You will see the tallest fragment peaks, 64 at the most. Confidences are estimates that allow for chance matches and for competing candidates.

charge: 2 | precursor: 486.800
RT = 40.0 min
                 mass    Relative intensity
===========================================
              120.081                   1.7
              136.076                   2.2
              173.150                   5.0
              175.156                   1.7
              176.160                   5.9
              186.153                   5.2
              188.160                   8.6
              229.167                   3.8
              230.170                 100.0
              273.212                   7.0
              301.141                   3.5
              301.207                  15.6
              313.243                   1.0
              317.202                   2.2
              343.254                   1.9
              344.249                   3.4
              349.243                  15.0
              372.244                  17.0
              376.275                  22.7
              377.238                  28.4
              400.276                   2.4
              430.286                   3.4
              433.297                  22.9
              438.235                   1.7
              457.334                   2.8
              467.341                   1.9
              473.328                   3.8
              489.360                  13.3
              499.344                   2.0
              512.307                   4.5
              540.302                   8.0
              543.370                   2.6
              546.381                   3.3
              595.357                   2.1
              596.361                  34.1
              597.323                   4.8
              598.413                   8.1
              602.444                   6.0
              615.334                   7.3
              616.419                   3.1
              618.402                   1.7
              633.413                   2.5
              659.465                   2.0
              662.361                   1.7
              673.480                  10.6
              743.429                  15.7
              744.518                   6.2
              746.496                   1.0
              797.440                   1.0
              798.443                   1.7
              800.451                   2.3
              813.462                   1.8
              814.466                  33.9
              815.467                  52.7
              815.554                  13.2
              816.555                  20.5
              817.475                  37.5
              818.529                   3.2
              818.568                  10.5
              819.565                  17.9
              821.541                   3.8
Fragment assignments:
  230.170 intact tag
  376.275 y1
  489.360 y2
  597.323 b6
  602.444 y3
  673.480 y4
  744.518 y5
Leading candidate: [Acetyl]-EGAALLK[TMT6plex]
Conf.: high, 90%
Modifications: acetylation on the N-terminus and a TMT 6/10/11-plex tag on K7
Chemical formula: C41[13C]4H78N9[15N]O13
Intensity explained: 26%
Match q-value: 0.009
Observed mass: 971.585 Da

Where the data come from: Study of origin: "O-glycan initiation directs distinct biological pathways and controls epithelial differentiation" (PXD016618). Organism: Homo sapiens. The study asks which biological pathways depend on each of the three main O-glycan initiating enzymes (GalNAc-T1, T2, T3) in keratinocytes. Isogenic HaCaT knockout lines were compared with wild type using transcriptomics, phosphoproteomics and differential O-glycoproteomics. These runs are high pH fractions of one TMT10plex-labelled mix of wild type and knockout clones, enriched for O-glycopeptides by Jacalin lectin. Experimental condition: run type: fraction series; strain: HaCaT; material: keratinocyte cell line; extract: Jacalin lectin enriched desialylated O-glycopeptides; method: TMT10plex, Orbitrap Fusion, HCD/ETD; mixed conditions: wild type, GALNT1 knockout, GALNT2 knockout, GALNT3 knockout (three clones each); fraction: high pH fraction 7. Proteins were cut into peptides with trypsin.